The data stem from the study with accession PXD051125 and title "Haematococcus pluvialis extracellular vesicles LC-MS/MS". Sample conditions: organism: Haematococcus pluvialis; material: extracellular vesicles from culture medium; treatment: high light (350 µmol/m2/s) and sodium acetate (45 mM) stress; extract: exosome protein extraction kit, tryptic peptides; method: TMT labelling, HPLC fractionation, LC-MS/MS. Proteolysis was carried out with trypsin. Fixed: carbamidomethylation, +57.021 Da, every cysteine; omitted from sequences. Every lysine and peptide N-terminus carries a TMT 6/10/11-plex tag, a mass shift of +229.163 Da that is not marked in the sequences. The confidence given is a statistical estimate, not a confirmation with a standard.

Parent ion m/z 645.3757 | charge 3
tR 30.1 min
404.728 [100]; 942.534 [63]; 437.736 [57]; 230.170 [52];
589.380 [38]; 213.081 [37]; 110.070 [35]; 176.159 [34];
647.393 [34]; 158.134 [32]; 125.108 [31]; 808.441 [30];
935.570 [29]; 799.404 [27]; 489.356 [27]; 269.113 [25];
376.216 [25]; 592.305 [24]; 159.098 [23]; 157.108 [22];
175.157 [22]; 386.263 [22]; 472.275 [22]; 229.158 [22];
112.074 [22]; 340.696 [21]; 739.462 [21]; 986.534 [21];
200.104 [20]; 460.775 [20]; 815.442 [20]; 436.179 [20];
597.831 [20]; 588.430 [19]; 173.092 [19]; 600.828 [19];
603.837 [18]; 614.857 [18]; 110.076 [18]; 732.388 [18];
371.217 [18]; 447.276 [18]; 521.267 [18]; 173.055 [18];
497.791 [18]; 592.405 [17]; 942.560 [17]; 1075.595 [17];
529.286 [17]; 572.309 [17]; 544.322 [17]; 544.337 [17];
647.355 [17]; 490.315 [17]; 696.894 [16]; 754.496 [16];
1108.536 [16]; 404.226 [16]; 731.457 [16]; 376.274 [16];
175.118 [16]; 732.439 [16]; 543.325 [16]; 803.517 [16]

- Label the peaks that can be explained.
  376.274 -> y1 +K; 489.356 -> y2 +I; 942.534 -> y7; 543.325 -> b3 +ALE; 340.696 -> b4^2 +H; 376.216 -> b5^2 +A; 808.441 -> b6 +G; 404.728 -> b6^2; 110.070 -> immonium H; 230.170 -> whole tag

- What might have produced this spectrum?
  #1 ALEHAGLAPDGPSIK, 99%